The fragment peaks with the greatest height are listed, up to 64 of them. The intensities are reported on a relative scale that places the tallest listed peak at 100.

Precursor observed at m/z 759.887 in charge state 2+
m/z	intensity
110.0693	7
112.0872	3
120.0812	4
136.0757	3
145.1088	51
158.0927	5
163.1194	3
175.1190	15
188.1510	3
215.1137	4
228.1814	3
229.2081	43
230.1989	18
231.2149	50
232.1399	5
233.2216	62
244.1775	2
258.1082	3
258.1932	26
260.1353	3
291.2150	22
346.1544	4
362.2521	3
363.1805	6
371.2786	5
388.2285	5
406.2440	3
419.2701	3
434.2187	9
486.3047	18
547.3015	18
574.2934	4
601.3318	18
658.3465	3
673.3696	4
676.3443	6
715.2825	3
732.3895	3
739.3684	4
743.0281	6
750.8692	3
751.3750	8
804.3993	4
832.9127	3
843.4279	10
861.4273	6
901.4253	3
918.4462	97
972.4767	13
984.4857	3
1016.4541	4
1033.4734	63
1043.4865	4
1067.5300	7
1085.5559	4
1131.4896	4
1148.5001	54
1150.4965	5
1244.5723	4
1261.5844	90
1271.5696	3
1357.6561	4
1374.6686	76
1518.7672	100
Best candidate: [+144.1021]-IIDDGGQELAMGR (confidence 99%)
Modifications: an iTRAQ 4-plex tag on the N-terminus
Elemental formula: C60[13C]3H107N18[15N]O22S
Bond coverage: 12 of 12
Neutral mass: 1517.759 Da
Stretches of unproven order: none
Fragment assignments:
112.0872  immonium R-NH3
145.1088  whole tag
158.0927  y1-NH3
175.1190  y1
215.1137  y2-NH3
230.1989  a1
232.1399  y2
258.1082  internal QE
258.1932  b1
346.1544  y3-NH3
363.1805  y3
371.2786  b2
434.2187  y4
486.3047  b3
547.3015  y5
601.3318  b4
658.3465  b5
676.3443  y6
751.3750  precursor-NH3^2
804.3993  y7
843.4279  b7
861.4273  y8
901.4253  y9-NH3
918.4462  y9
972.4767  b8
1016.4541  y10-NH3
1033.4734  y10
1085.5559  b9
1148.5001  y11
1261.5844  y12
1518.7672  precursor

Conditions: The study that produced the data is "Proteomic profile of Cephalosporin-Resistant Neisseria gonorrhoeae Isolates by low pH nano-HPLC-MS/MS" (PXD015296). The sample is from Neisseria gonorrhoeae. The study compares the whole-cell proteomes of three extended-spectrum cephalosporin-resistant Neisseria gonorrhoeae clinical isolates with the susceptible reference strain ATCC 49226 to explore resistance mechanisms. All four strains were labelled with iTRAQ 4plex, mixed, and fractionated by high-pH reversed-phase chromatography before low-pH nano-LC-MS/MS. Conditions of this sample: material: cells; medium: GC agar; time: 20 h growth; extract: whole-cell lysate, tryptic peptides; itraq channels: reference strain ATCC 49226 (114) and three cephalosporin-resistant clinical isolates (115, 116, 117). The digestion used trypsin. Instrument for these spectra: Q Exactive.